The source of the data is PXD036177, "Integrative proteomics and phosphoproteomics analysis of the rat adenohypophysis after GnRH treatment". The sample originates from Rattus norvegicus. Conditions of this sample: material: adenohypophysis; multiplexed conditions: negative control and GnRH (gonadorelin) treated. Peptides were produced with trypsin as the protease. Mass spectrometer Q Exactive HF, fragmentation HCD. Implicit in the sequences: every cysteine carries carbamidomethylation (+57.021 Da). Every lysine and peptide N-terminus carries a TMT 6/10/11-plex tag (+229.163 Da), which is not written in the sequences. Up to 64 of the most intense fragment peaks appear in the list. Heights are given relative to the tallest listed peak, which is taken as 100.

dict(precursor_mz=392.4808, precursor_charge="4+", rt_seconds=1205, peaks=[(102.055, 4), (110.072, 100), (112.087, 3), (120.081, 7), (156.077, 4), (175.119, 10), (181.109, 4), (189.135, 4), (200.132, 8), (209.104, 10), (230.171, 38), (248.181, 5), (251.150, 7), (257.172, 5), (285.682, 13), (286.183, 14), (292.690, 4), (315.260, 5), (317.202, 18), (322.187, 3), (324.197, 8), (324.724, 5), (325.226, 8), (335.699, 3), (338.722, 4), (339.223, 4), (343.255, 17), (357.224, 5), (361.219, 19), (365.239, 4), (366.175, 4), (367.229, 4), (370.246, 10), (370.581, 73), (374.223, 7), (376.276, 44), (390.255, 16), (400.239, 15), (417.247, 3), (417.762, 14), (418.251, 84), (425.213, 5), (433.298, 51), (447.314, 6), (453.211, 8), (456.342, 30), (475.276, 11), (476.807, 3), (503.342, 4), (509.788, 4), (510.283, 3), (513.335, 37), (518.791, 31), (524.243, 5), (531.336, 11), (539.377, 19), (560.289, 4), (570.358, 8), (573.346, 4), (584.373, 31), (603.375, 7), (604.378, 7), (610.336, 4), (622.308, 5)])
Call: STLSDLHAHK [99%]
PTMs: only the fixed ones; Theoretical neutral mass: 1565.8931 Da; Precursor error: +0.6 ppm; Share of listed intensity explained: 57%; Bonds covered: 9 of 9; Measured neutral mass: 1565.894 Da; Cleavage: one end was not made by the enzyme
Peaks accounted for:
ion	m/z
immonium H	110.072
internal HA-CO	181.109
internal HA	209.104
intact tag	230.171
internal LH	251.150
y2++	257.172
y3++	292.690
b1+	317.202
internal LHA	322.187
y4++	361.219
internal DLH	366.175
y1+	376.276
a2+	390.255
b2-H2O+	400.239
y5++	417.762
b2+	418.251
internal SDLH	453.211
y6++	475.276
a3+	503.342
y7-H2O++	509.788
y7-NH3++	510.283
y2+	513.335
y7++	518.791
b3+	531.336
y3+	584.373